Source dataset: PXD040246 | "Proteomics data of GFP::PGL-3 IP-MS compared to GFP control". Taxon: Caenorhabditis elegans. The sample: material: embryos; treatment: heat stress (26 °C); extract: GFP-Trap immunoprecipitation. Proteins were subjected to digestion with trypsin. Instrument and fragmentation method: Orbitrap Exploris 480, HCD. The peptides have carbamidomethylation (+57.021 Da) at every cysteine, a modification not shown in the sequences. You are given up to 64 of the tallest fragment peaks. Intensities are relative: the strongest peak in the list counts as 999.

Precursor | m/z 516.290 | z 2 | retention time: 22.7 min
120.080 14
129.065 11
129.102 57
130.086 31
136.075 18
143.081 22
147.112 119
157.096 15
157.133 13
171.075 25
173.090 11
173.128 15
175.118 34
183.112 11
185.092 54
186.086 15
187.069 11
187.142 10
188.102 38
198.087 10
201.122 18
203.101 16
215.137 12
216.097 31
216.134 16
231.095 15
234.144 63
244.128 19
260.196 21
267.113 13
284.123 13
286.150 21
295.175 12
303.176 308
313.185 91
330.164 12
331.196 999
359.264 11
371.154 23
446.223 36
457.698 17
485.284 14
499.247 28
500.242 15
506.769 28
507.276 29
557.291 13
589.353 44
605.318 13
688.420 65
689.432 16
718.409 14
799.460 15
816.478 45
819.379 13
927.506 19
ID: NTQVTEVIK - almost certain
Modifications: none | Bonds covered: 6 of 8 | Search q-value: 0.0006 | Species: Caenorhabditis elegans
Ions assigned: 129.102 [y1-H2O], 130.086 [y1-NH3], 147.112 [y1], 188.102 [a2], 198.087 [b2-H2O], 216.097 [b2], 260.196 [y2], 359.264 [y3], 589.353 [y5], 688.420 [y6], 799.460 [y7-NH3], 816.478 [y7]